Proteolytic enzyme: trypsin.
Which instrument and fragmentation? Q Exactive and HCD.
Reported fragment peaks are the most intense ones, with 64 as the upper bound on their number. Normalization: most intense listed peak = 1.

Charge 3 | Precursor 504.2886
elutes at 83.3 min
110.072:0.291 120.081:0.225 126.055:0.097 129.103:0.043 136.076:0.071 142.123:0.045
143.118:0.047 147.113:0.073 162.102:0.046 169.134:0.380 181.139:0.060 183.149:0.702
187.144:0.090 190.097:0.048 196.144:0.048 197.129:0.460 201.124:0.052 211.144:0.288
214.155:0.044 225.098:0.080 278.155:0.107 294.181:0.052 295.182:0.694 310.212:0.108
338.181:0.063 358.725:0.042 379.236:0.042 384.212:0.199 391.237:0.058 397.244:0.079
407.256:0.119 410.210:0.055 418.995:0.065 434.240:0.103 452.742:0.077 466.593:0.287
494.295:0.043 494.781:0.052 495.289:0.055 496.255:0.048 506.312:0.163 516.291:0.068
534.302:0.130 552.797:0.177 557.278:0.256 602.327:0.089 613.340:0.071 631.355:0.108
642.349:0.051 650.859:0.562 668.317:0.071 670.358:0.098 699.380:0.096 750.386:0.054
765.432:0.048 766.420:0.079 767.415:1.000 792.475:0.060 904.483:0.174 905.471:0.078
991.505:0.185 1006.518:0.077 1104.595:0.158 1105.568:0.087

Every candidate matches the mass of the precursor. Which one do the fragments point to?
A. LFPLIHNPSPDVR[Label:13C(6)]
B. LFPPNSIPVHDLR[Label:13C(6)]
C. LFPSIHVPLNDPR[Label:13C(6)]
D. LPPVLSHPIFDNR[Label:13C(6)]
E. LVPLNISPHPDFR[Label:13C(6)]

It is D, LPPVLSHPIFDNR[Label:13C(6)]. Matched b and y ions: 2 for A, 2 for B, 2 for C, 17 for D and 3 for E.

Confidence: 99%
Ion assignments: 110.07 (imm H) | 120.08 (imm F) | 169.13 (internal PV-CO) | 181.14 (y1) | 183.15 (a2) | 197.13 (internal PV) | 201.12 (internal LS) | 211.14 (b2) | 225.10 (internal SH) | 278.16 (y2-NH3) | 294.18 (internal PPV) | 295.18 (y2) | 310.21 (internal PVL) | 338.18 (internal LSH) | 384.21 (y6^2) | 397.24 (internal PVLS) | 410.21 (y3) | 434.24 (y11^3) | 452.74 (y7^2) | 466.59 (y12^3) | 494.30 (internal PPVLS) | 496.26 (y8^2) | 534.30 (internal PVLSH) | 552.80 (y9^2) | 557.28 (y4) | 602.33 (y10^2) | 631.36 (internal PPVLSH) | 642.35 (y11-NH3^2) | 650.86 (y11^2) | 670.36 (y5) | 699.38 (y12^2) | 750.39 (y6-NH3) | 767.42 (y6) | 904.48 (y7) | 991.51 (y8) | 1104.60 (y9)